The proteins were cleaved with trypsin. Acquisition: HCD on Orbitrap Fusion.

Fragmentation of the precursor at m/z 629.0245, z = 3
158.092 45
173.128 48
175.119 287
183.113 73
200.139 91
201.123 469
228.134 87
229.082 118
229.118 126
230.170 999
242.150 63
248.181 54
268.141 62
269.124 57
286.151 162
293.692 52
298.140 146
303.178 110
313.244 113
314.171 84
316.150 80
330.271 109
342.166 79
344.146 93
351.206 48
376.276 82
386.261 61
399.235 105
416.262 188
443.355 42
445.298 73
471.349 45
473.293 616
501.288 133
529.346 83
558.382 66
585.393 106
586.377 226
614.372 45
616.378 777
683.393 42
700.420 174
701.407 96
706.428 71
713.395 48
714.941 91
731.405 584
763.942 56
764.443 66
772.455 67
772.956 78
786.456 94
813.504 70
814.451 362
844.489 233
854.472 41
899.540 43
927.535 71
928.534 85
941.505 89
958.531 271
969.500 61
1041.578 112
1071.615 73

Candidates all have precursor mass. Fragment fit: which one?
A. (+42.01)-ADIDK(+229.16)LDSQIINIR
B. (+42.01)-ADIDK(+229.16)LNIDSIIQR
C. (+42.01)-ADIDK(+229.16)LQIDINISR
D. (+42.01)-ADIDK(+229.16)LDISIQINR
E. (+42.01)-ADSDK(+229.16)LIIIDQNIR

Selected: B, (+42.01)-ADIDK(+229.16)LNIDSIIQR.

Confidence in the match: 0.99
Annotation: {"230.170": "whole tag", "616.378": "y5", "473.293": "int. DK(+229.16)", "731.405": "y6", "201.123": "int. SI", "814.451": "b5", "175.119": "y1", "958.531": "y8", "844.489": "y7", "586.377": "int. IDK(+229.16)", "416.262": "y3", "700.420": "int. DK(+229.16)LN", "286.151": "y2-NH3", "298.140": "int. IDS-H2O", "229.118": "int. DI", "229.082": "b2", "1041.578": "b7", "303.178": "y2", "585.393": "int. K(+229.16)LN", "399.235": "y3-NH3", "701.407": "int. DIDK(+229.16)", "786.456": "a5", "344.146": "int. DID", "714.941": "y10^2", "200.139": "int. LN-CO", "941.505": "y8-NH3", "228.134": "int. LN", "314.171": "a3", "529.346": "y4", "316.150": "int. IDS", "342.166": "b3", "772.956": "y11^2 13C", "445.298": "int. DK(+229.16)-CO", "1071.615": "y9", "183.113": "int. SI-H2O", "706.428": "y10-NH3^2", "927.535": "b6", "772.455": "y11^2", "764.443": "y11-NH3^2 13C", "242.150": "int. IQ", "763.942": "y11-NH3^2", "173.128": "int. SI-CO", "713.395": "y6-H2O", "158.092": "y1-NH3", "471.349": "int. K(+229.16)L", "899.540": "a6", "443.355": "int. K(+229.16)L-CO"}